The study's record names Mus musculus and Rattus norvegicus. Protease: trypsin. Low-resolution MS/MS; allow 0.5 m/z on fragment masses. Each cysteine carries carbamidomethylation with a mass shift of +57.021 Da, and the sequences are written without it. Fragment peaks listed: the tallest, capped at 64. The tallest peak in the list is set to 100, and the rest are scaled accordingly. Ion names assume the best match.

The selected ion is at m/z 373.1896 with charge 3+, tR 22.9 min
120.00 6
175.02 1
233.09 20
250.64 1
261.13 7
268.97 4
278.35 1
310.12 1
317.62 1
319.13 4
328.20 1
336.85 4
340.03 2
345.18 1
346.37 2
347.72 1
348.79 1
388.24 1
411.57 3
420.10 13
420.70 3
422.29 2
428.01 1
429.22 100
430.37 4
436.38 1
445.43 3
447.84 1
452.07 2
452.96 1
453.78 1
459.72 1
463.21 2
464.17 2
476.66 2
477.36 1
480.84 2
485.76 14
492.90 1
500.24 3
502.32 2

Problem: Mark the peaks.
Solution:
500.24 y4
319.13 y5(2+) +H
485.76 y8(2+) +LGY
261.13 b2 +FL
233.09 a2

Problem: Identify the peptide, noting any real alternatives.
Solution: FLGYHHTSR, probability 95%

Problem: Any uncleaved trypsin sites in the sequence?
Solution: Missed sites: 0.

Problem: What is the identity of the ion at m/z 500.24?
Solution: m/z 500.24 is assigned as y4, that is, the last 4 residues (HTSR), charge 1+.

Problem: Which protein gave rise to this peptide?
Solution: Myotubularin-related protein 5 (Sbf1, Q6ZPE2, Mus musculus), residues 1510 to 1518; it is shared, with other genes numbering 2.

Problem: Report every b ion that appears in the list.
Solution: b2.